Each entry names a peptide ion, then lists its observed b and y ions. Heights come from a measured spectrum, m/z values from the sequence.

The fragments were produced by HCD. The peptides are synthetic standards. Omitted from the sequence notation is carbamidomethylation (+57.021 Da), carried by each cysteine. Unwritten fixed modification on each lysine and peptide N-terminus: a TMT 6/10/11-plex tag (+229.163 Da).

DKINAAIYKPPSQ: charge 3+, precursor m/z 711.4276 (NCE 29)
147.076 3 y1
234.108 3 y2
331.161 11 y3
345.197 8 b1
351.731 6 b2 2+
408.273 7 b3 2+
428.214 100 y4
465.295 21 b4 2+
500.813 28 b5 2+
536.332 67 b6 2+
592.874 40 b7 2+
674.405 15 b8 2+
785.472 17 y5
815.539 4 b3
853.034 74 b9 2+
894.543 4 y12 2+
929.582 2 b4
948.535 19 y6
1000.619 4 b5
1061.619 8 y7
1071.656 6 b6
1132.656 5 y8
1184.740 6 b7
1347.804 2 b8

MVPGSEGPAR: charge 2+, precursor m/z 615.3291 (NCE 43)
175.119 36 y1
246.156 1 y2
343.209 6 y3
361.211 100 b1
385.693 2 y8 2+
400.230 57 y4
435.227 1 y9 2+
460.279 55 b2
529.273 2 y5
616.305 2 y6
673.326 3 y7
701.385 7 b5
770.379 35 y8
830.428 5 b6
869.448 9 y9
887.449 9 b7

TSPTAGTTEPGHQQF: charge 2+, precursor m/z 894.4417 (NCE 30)
166.086 3 y1
331.218 4 b1
418.250 15 b2
422.203 7 y3
559.262 12 y4
683.844 44 b12 2+
687.387 12 b5
713.337 68 y6
744.409 7 b6
747.873 64 b13 2+
811.902 47 b14 2+
845.457 12 b7
946.504 14 b8
1075.547 100 b9
1229.621 18 b11
1366.680 13 b12

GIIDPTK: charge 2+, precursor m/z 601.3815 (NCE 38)
287.192 14 b1
376.276 17 y1
400.276 25 b2
477.323 4 y2
513.360 12 b3
574.376 100 y3
628.387 83 b4
689.403 9 y4
802.487 5 y5
826.487 1 b6
915.571 1 y6

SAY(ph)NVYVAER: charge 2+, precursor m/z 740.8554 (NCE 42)
175.119 100 y1
304.162 13 y2
317.202 26 b1
375.199 26 y3
388.239 23 b2
474.267 14 y4
631.269 9 b3
637.330 11 y5
736.399 6 y6
745.312 30 b4
844.380 24 b5
850.442 3 y7
1007.444 10 b6
1093.471 1 y8
1106.512 2 b7
1164.509 3 y9
1177.549 1 b8
1306.592 3 b9

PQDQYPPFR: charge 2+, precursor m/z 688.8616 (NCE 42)
175.119 77 y1
322.187 4 y2
327.223 2 b1
419.240 13 y3
455.282 26 b2
516.293 70 y4
570.308 100 b3
679.356 14 y5
698.367 80 b4
807.415 47 y6
861.430 35 b5
922.442 7 y7
958.483 1 b6
1050.500 3 y8